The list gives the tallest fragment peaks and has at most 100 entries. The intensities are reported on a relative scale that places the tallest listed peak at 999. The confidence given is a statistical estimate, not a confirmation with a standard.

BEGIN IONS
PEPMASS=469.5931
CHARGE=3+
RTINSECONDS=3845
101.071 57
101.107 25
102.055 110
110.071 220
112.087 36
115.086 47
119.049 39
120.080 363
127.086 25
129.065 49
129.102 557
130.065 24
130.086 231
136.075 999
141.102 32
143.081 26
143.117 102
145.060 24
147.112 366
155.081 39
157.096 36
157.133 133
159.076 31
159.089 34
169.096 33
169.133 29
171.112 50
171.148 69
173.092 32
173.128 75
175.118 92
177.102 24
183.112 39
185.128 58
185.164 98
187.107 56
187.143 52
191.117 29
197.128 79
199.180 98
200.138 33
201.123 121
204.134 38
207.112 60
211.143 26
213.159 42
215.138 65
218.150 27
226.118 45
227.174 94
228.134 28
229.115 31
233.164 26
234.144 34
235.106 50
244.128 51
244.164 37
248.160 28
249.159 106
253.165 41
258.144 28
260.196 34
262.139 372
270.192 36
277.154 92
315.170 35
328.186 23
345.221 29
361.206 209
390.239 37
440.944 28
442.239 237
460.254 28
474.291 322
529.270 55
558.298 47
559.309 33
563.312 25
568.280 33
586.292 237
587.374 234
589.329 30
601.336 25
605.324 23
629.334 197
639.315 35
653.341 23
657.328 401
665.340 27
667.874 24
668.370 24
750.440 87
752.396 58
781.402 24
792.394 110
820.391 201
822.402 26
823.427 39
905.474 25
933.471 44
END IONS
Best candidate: LRGN(deam)SGAYLLVDK
Certainty: secure, 98%
Modified residues: deamidation on N4
Explained intensity: 66%
Backbone bonds with an ion: 10 of 12
Measured neutral mass: 1405.757 Da
Residues the ladder does not order: L1-R2, G3-N4
What each peak is: imm Y (136.075) | y1-H2O (129.102) | b7 (657.328) | y2 (262.139) | y1 (147.112) | y4 (474.291) | b4 (442.239) | b6 (586.292) | y5 (587.374) | y1-NH3 (130.086) | y3 (361.206) | b8 (820.391) | a7 (629.334) | a8 (792.394) | YL-CO internal (249.159) | LV-CO internal (185.164) | LL-CO internal (199.180) | LL internal (227.174) | YL internal (277.154) | y6 (750.440) | AY-CO internal (207.112) | GA-CO internal (101.071) | b5 (529.270) | y2-H2O (244.128) | AY internal (235.106) | GA internal (129.065) | a6 (558.298) | b9 (933.471) | LV internal (213.159) | b2-NH3 (253.165) | YLL internal (390.239) | b2 (270.192) | imm R-NH3 (112.087) | b7-H2O (639.315) | b6-H2O (568.280) | a9 (905.474) | imm K (101.107) | b2-NH3 2+ (127.086) | SG internal (145.060) | LVD internal (328.186)

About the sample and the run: Protease used: trypsin. Spectra were recorded on Q Exactive Plus using HCD fragmentation.